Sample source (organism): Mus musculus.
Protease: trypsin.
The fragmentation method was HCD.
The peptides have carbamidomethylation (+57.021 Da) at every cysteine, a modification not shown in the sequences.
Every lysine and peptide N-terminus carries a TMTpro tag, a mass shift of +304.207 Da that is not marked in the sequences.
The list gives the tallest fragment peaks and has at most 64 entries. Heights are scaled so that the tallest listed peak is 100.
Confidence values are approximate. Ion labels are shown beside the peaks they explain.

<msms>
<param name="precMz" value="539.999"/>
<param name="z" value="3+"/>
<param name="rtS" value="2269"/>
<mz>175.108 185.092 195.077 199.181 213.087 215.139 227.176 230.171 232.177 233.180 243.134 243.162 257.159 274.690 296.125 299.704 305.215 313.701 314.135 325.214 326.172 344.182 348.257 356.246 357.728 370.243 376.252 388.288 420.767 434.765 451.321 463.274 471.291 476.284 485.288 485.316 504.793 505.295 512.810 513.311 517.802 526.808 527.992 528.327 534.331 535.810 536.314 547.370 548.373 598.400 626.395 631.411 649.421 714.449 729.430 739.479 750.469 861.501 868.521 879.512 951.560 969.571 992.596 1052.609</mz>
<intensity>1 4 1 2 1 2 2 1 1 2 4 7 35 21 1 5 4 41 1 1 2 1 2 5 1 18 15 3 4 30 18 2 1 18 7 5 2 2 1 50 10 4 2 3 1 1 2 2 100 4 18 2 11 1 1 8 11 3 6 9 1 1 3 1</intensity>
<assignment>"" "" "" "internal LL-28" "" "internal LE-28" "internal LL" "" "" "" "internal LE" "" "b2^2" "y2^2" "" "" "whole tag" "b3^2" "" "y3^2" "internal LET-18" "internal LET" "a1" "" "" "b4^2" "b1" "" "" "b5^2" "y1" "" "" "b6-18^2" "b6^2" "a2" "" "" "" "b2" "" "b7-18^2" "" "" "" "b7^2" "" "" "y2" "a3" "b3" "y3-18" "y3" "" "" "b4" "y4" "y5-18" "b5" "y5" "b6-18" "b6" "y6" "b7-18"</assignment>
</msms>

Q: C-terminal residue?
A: K, lysine.

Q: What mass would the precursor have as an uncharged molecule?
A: By the relation M = (m/z − 1.00728) × 3, M is 1616.975 Da.

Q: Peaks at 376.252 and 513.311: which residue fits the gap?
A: The spacing comes out at 137.059. That corresponds to histidine (H), residue mass 137.059.

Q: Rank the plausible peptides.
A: AHLLETTPK, near certain, 99%